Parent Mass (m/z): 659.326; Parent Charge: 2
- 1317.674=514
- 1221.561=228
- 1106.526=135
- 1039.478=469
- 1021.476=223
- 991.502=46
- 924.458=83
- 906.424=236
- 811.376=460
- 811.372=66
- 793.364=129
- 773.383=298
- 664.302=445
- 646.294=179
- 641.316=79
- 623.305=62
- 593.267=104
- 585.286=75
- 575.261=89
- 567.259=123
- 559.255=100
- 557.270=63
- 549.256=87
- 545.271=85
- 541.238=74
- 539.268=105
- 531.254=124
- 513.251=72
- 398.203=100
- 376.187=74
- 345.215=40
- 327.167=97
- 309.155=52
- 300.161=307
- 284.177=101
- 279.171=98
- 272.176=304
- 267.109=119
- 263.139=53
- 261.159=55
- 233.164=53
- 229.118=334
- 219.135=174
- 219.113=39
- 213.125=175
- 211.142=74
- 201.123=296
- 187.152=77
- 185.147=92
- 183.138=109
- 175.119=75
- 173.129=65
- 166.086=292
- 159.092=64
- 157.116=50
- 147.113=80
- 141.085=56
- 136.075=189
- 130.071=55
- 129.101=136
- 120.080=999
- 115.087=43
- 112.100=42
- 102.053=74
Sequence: EHPTQAFLDLF
Posterior probability: 99%
Mods: none | Chemical formula: C62H88N14O18 | Theoretical neutral mass: 1316.6401 Da | Matched intensity: 39% | Bond coverage: 7 of 10 | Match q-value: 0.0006 | Order not fixed by the main ion series: E1-H2, P3-Q5
Peaks accounted for:
- a1, 102.05
- imm. F, 120.08
- y1, 166.09
- y2-H2O, 261.16
- b2, 267.11
- y2, 279.17
- internal PTQ-H2O, 309.16
- internal PTQ, 327.17
- y3-H2O, 376.19
- internal PTQA, 398.20
- internal PTQAF, 545.27
- b5-H2O, 575.26
- b5, 593.27
- b6-H2O, 646.29
- b6, 664.30
- b7-H2O, 793.36
- b7, 811.37
- b8, 924.46
- b9-H2O, 1021.48
- b9, 1039.48

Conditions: Proteins were subjected to digestion with trypsin.